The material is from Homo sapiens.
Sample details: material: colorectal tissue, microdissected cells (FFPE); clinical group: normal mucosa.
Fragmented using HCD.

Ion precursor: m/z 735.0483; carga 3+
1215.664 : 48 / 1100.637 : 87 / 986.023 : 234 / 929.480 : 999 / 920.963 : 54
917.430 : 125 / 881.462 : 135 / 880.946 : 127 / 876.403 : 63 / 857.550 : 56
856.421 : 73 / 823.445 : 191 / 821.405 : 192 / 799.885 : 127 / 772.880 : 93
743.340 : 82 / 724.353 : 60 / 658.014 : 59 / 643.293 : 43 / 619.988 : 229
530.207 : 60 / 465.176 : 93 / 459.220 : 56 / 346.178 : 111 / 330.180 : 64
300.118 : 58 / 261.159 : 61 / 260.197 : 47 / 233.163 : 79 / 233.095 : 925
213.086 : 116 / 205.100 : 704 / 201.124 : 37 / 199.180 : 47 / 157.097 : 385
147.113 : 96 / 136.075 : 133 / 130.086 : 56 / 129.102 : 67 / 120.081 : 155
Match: TMLPDSTEIDQDTINRIIK
Estimated confidence: 0.99
PTMs: none
Theoretical neutral mass: 2202.1202 Da
Error: +1.3 ppm
Species: Homo sapiens
Precursor neutral mass: 2202.123 Da
Annotation: y1 147.113 | y2 260.197 | y7 857.550 | y9 1100.637 | y10 1215.664 | y14 2+ 823.445 | y15 2+ 880.946 | y16 2+ 929.480 | y16 3+ 619.988 | y17 2+ 986.023 | b2 233.095 | b3 346.178 | y1-H2O 129.102 | y1-NH3 130.086 | y16-NH3 2+ 920.963 | a2 205.100 | internal PD 213.086 | internal PDS 300.118 | internal PDSTE 530.207 | internal PDSTEI 643.293